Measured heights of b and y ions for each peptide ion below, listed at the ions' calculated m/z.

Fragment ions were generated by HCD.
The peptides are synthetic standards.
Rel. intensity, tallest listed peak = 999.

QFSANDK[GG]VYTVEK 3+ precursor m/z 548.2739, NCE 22
> 147.11[80] = y1
> 276.13[40] = b2
> 276.16[60] = y2
> 320.17[130] = y5^2+
> 363.17[10] = b3
> 369.71[40] = y6^2+
> 375.22[70] = y3
> 453.21[50] = b7^2+
> 476.27[290] = y4
> 490.77[150] = y7^2+
> 502.74[40] = b8^2+
> 605.31[130] = y9^2+
> 634.80[10] = b10^2+
> 639.33[999] = y5
> 640.83[100] = y10^2+
> 663.27[100] = b6
> 684.33[420] = b11^2+
> 738.40[470] = y6
> 748.85[10] = b12^2+
> 757.88[100] = y12^2+
> 905.41[10] = b7
> 980.54[20] = y7
> 1095.57[10] = y8

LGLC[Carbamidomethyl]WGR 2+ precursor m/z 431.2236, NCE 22
> 171.11[230] = b2
> 175.12[30] = y1
> 232.14[110] = y2
> 284.20[130] = b3
> 289.63[80] = y4^2+
> 346.17[539] = y5^2+
> 374.68[90] = y6^2+
> 418.22[400] = y3
> 444.23[70] = b4
> 578.25[889] = y4
> 691.33[370] = y5
> 748.36[999] = y6

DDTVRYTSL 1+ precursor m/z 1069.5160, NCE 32
> 219.13[30] = y2
> 231.06[50] = b2
> 332.11[270] = b3
> 431.18[80] = b4
> 587.28[200] = b5
> 639.35[50] = y5
> 738.41[60] = y6
> 750.34[40] = b6
> 839.46[999] = y7
> 851.39[30] = b7
> 938.42[80] = b8
> 954.49[569] = y8